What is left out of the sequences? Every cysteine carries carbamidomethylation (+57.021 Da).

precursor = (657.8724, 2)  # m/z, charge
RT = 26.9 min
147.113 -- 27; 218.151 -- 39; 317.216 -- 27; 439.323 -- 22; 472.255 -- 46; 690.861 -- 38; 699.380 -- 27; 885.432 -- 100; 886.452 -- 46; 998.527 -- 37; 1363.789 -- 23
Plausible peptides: {"RVTDGAVADIVAK": "99%"}
Modified residues: none
Chemical formula: C56H99N17O19
Monoisotopic mass: 1313.7303 Da
Mass error: -0.1 ppm
Intensity explained: 70%
Bonds covered: 6 of 12
Source protein: O-acetylserine sulfhydrylase (cysK1, P9WP55)
Residues: 21-33
Explained peaks: 147.11 is y1 | 218.15 is y2 | 317.22 is y3 | 472.26 is b4 | 699.38 is b7 | 885.43 is b9 | 998.53 is b10

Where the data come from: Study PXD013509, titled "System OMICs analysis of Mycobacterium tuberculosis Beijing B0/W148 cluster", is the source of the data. Taxonomy: Mycobacterium tuberculosis. Sample conditions: material: cells; medium: Middlebrook 7H9 with OADC; extract: whole-cell lysate, in-gel trypsin digest. Proteins were digested with trypsin. Acquired on Q Exactive.